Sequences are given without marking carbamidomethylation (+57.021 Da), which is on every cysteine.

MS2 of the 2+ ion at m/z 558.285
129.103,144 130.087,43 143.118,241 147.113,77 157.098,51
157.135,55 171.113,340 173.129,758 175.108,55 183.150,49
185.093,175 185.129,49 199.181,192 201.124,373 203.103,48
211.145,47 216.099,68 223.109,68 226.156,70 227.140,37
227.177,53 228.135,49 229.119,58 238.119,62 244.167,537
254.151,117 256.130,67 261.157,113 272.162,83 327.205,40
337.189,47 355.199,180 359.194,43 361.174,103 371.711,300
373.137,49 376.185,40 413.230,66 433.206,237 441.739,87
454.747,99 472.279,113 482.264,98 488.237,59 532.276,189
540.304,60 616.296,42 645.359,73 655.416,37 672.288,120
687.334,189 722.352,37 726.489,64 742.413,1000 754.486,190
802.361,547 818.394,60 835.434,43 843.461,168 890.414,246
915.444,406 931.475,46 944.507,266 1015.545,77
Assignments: 147.113 -> y1 +K, 244.167 -> y2 +P, 359.194 -> y3 +N[+0.9840], 488.237 -> y4 +E, 616.296 -> y5 +Q, 687.334 -> y6 +A, 802.361 -> y7 +D, 915.444 -> y8 +I, 201.124 -> b2 +SL, 129.103 -> y1-H2O, 130.087 -> y1-NH3, 226.156 -> y2-H2O, 227.140 -> y2-NH3, 482.264 -> b5-H2O, 173.129 -> a2, 373.137 -> QEN[+0.9840] internal
Proposed sequence: SLIDAQEN[+0.9840]PK
How sure: 0.99
PTMs: deamidation on N8
Molecular formula: C47H78N12O19
Monoisotopic mass: 1114.5506 Da
Bonds covered: 8 of 9
Measured neutral mass: 1114.555 Da

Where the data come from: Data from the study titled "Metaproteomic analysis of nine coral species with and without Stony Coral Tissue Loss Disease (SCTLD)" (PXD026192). Sample details: organism: Diploria labyrinthiformis; material: coral nubbin (tissue with skeleton). Protease: trypsin. These spectra were measured on Orbitrap Fusion Lumos.